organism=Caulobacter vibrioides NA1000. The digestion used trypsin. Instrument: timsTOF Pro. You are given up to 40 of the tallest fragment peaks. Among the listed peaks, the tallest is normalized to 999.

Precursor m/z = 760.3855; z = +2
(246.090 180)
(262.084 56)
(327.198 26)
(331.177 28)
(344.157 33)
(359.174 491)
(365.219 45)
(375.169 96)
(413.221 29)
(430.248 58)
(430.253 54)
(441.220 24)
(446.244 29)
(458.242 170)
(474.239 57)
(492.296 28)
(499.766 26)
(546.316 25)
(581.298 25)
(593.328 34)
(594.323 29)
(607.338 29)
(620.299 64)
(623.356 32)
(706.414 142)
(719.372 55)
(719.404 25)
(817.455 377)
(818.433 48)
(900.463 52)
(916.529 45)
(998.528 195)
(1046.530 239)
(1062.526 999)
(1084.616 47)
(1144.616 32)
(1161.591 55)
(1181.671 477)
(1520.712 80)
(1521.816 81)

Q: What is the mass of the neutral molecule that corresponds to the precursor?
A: (m/z − 1.00728) × 2 = 1518.756 Da.

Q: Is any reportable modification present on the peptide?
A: Yes. What should be reported: oxidation on M6.

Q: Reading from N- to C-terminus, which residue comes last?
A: R = arginine.

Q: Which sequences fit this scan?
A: MNLVPM(ox)VVEQTSR
Reliability: confident
Runners-up: none in contention

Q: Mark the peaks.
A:
mz,ion
246.090,b2
331.177,a3
359.174,b3
430.248,a4
458.242,b4
581.298,y10 2+
620.299,y5
719.372,y6
818.433,y7
900.463,b8
998.528,y9-CH4SO
1062.526,y9
1161.591,y10

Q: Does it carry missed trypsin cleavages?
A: No, none.

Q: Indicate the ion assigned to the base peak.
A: The peak at m/z 1062.526 comes from y9, that is, the last 9 residues (PMVVEQTSR), charge 1+.

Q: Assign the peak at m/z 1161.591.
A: The ion observed at m/z 1161.591 is y10. It represents the last 10 residues (VPMVVEQTSR), charge 1+.

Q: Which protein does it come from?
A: ATP-dependent Clp protease proteolytic subunit (clpP, B8GX16), residues 9 to 21.